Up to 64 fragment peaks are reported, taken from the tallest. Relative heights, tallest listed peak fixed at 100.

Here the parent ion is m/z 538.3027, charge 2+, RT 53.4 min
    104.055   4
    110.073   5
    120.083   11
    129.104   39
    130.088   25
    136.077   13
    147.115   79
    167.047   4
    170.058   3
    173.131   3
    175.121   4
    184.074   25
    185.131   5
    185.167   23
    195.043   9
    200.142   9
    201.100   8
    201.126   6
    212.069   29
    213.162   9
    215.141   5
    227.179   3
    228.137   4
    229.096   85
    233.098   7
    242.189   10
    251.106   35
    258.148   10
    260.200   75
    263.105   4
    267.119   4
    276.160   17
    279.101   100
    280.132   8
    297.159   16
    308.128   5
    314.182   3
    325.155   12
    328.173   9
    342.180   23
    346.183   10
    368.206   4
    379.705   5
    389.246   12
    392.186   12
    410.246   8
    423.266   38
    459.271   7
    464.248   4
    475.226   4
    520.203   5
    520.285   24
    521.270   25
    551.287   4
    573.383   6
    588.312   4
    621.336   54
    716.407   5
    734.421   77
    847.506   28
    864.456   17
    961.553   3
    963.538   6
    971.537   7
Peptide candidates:
* NNILTMIEK (prob. 99%)
Modifications: none; Chemical formula: C46H82N12O15S; Calculated mass: 1074.5743 Da; Precursor error: +15.3 ppm; Intensity explained: 54%; Measured neutral mass: 1074.591 Da
Peak labels: M immonium 104.06 | y1-H2O 129.10 | y1-NH3 130.09 | y1 147.12 | internal-NI-CO 200.14 | a2 201.10 | b2-NH3 212.07 | internal-LT 215.14 | internal-IL 227.18 | internal-NI 228.14 | b2 229.10 | internal-TM 233.10 | y2-H2O 258.15 | y2 276.16 | a3 314.18 | b3-NH3 325.16 | internal-LTM-H2O 328.17 | b3 342.18 | internal-LTM 346.18 | y3 389.25 | internal-ILTM 459.27 | internal-TMIE 475.23 | y4 520.29 | y5 621.34 | y6-H2O 716.41 | y6 734.42 | y7 847.51 | y8 961.55

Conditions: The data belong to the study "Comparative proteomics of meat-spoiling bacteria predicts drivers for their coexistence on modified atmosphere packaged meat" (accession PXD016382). Experimental condition: material: bacterial cells; medium: meat simulation medium; time: exponential growth phase. Enzyme: trypsin. Run on Q Exactive HF-X, fragmented with HCD.